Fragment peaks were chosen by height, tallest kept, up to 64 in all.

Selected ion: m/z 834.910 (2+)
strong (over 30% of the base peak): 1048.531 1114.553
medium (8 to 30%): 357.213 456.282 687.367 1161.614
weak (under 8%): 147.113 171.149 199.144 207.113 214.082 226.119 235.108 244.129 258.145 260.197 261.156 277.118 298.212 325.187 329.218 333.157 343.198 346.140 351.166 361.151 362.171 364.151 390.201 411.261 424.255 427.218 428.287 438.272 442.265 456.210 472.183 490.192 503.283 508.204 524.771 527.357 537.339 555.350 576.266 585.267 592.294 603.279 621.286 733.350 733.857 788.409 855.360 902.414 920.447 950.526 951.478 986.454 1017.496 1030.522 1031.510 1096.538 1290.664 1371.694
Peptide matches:
- GSSFELPYTPSLENK (prob. 99%)
Modified residues: none | Monoisotopic mass: 1667.8043 Da | Intensity explained: 41% | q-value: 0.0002 | Order taken from the database: G1-F4, P10-S11
Fragment annotation:
  147.11 y1
  214.08 b3-H2O
  244.13 y2-NH3
  261.16 y2
  346.14 int(SFE-H2O)
  361.15 b4-H2O
  362.17 int(PYT)
  364.15 int(SFE)
  390.20 y3
  427.22 int(PSLE)
  490.19 b5-H2O
  503.28 y4
  508.20 b5
  524.77 y9(2+)
  603.28 b6-H2O
  621.29 b6
  687.37 y6
  788.41 y7
  951.48 y8
  1030.52 y9-H2O
  1031.51 y9-NH3
  1048.53 y9
  1161.61 y10
  1290.66 y11

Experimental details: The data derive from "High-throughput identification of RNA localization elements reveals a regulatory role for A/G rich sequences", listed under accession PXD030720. Organism of origin: Mus musculus. Sample details: material: RNA pull-down eluate from differentiated neuronal cell lysate; extract: desthiobiotinylated RNA affinity purification. Proteins were digested with trypsin. These spectra were measured on Q Exactive HF. The software merged each recognised isotope cluster into one peak at charge 1.